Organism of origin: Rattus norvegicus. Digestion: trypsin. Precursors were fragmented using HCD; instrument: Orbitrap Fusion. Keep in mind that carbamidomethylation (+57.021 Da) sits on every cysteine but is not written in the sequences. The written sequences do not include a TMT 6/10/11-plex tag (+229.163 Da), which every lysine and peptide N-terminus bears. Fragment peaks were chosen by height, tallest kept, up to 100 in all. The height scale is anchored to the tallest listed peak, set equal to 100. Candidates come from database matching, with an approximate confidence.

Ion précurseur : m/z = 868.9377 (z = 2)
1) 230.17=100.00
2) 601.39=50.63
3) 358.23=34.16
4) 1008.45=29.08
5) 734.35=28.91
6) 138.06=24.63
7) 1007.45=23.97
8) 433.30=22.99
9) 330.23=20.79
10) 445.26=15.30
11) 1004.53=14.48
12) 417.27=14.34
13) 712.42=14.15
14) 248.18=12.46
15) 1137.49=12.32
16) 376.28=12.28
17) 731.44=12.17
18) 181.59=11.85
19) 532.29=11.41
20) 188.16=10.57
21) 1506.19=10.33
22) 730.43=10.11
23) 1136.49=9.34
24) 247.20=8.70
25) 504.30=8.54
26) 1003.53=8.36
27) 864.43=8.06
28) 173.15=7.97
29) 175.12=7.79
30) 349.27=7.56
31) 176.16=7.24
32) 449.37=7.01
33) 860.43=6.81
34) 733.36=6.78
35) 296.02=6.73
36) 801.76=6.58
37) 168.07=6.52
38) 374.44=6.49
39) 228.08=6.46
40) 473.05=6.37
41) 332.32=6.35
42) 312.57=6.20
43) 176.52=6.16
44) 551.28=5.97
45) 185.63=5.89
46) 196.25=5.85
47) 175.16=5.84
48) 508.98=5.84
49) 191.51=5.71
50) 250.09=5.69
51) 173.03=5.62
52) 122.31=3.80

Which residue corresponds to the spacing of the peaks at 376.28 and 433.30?
Measured gap 57.02 versus residue mass 57.02: a match to glycine (G).

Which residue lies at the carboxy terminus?
It is lysine (K).

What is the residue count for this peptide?
Length: 13 residues.

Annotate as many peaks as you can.
y1: 376.28
y2: 433.30
y4: 601.39
y5: 730.43
y8: 1003.53
b1: 358.23
b2: 445.26
b3: 532.29
b5: 734.35
b8: 1007.45
b9: 1136.49
y5-H2O: 712.42
a1: 330.23
a2: 417.27
a3: 504.30
precursor-NH3^2+: 860.43
intact tag: 230.17
b8 isotope: 1008.45
b9 isotope: 1137.49

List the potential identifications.
QSSSDGTDEPAGK (confidence 99%)

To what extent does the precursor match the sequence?
Calculated m/z: 868.9388; error: -1.2 ppm.